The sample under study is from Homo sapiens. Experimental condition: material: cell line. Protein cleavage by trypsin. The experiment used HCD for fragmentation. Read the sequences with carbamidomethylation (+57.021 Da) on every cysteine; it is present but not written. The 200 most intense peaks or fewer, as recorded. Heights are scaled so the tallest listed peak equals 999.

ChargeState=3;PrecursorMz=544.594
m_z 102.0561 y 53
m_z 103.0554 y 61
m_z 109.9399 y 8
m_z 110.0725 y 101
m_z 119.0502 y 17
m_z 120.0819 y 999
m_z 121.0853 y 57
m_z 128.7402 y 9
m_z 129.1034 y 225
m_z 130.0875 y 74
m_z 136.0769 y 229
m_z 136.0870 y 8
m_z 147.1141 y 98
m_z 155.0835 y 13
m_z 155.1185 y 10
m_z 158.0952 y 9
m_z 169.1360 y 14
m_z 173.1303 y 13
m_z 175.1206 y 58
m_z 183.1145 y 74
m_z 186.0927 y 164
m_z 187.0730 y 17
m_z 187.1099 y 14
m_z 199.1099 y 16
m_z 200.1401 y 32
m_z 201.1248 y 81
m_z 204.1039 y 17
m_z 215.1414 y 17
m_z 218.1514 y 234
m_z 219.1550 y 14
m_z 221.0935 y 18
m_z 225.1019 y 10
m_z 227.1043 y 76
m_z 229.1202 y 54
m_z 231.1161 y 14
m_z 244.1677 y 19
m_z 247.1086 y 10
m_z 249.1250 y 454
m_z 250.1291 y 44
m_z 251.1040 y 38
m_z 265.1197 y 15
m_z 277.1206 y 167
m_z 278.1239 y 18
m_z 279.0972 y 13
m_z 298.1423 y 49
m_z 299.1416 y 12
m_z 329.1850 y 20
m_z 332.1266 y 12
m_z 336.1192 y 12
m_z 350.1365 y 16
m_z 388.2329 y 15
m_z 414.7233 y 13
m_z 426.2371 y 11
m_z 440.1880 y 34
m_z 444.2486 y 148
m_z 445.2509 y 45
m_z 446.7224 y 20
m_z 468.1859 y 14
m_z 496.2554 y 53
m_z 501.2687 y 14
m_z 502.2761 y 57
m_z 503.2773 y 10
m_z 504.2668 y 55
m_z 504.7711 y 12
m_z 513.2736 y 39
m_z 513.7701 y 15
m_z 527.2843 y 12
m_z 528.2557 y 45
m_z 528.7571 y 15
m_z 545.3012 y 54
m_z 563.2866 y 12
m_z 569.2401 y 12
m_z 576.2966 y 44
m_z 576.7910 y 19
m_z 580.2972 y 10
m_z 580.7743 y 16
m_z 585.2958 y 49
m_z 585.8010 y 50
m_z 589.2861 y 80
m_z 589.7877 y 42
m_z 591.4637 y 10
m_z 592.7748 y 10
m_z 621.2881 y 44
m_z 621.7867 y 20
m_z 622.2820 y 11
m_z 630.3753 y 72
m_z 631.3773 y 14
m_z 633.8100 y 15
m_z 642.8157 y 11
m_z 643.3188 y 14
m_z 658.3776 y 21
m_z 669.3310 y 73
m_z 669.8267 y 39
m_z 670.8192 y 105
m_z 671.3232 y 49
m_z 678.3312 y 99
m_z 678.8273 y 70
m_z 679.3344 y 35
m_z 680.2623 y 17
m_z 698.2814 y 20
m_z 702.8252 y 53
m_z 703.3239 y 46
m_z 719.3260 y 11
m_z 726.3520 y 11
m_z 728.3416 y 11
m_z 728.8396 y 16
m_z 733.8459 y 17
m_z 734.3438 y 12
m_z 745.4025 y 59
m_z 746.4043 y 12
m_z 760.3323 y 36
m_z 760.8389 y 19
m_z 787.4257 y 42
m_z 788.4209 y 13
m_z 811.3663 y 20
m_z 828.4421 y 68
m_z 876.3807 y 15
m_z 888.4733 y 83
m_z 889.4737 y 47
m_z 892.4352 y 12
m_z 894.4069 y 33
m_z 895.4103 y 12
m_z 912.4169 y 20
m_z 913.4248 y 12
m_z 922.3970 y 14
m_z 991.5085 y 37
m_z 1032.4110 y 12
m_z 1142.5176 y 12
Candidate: FEAN[+0.9840]GSHTEITPEAK [99%]
PTMs: deamidation on N4 | Formula: C70H106N18O27 | Matched intensity: 62% | Bond coverage: 10 of 14 | Protein match: Ankyrin-3 (ANK3, Q12955) | Residues: 4248-4262 | Protein's organism: Homo sapiens | Order not shown by the fragments: F1-E2, G5-S6, I10-T11, P12-E13
Peaks accounted for:
m/z 102.0561: imm(E)
m/z 110.0725: imm(H)
m/z 120.0819: imm(F)
m/z 121.0853: imm(F) isotope
m/z 129.1034: y1-H2O
m/z 130.0875: y1-NH3
m/z 147.1141: y1
m/z 187.0730: int(AN[+0.9840])
m/z 199.1099: int(TP)
m/z 200.1401: y2-H2O
m/z 201.1248: y2-NH3
m/z 215.1414: int(IT)
m/z 218.1514: y2
m/z 219.1550: y2 isotope
m/z 225.1019: int(SH)
m/z 227.1043: int(PE)
m/z 249.1250: a2
m/z 250.1291: a2 isotope
m/z 277.1206: b2
m/z 278.1239: b2 isotope
m/z 298.1423: int(PEA)
m/z 329.1850: y3-H2O
m/z 426.2371: y4-H2O
m/z 444.2486: y4
m/z 445.2509: y4 isotope
m/z 504.2668: y9-H2O++
m/z 504.7711: y9-H2O++ isotope
m/z 513.2736: y9++
m/z 513.7701: y9++ isotope
m/z 527.2843: y5-H2O
m/z 576.2966: y11-H2O++
m/z 585.2958: y11++
m/z 585.8010: y11++ isotope
m/z 633.8100: y12-H2O++
m/z 642.8157: y12++
m/z 643.3188: y12++ isotope
m/z 658.3776: y6
m/z 669.3310: y13-H2O++
m/z 669.8267: y13-H2O++ isotope
m/z 678.3312: y13++
m/z 678.8273: y13++ isotope
m/z 679.3344: y13++ 2nd isotope
m/z 733.8459: y14-H2O++
m/z 734.3438: y14-H2O++ isotope
m/z 787.4257: y7
m/z 888.4733: y8
m/z 889.4737: y8 isotope